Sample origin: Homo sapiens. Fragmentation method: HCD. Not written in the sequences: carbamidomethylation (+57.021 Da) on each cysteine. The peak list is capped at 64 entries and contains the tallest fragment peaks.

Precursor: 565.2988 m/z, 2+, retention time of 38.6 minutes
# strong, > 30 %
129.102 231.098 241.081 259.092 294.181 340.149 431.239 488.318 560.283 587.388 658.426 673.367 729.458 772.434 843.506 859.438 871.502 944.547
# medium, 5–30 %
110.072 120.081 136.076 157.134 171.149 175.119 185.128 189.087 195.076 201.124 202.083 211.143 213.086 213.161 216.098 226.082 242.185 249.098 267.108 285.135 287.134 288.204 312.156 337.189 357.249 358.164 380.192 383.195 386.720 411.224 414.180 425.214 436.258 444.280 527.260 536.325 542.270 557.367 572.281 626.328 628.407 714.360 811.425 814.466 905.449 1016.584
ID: EEVVIEHFK
Assignment confidence: secure, 99%
PTMs: none | Elemental formula: C52H80N12O16 | Monoisotopic mass: 1128.5815 Da | Protein: Fanconi anemia group M protein (FANCM, Q8IYD8) | Taxon: Homo sapiens | Order taken from the database: F8-K9
Peak annotations:
294.181  y2
431.239  y3
560.283  y4
673.367  y5
337.189  y5++
772.434  y6
386.720  y6++
871.502  y7
436.258  y7++
259.092  b2
358.164  b3
129.102  y1-H2O
542.270  y4-H2O
241.081  b2-H2O
340.149  b3-H2O
231.098  a2
213.161  int(VI)
249.098  int(EH-H2O)
267.108  int(EH)
285.135  int(HF)
380.192  int(IEH)
414.180  int(EHF)
527.260  int(IEHF)
110.072  immonium H
120.081  immonium F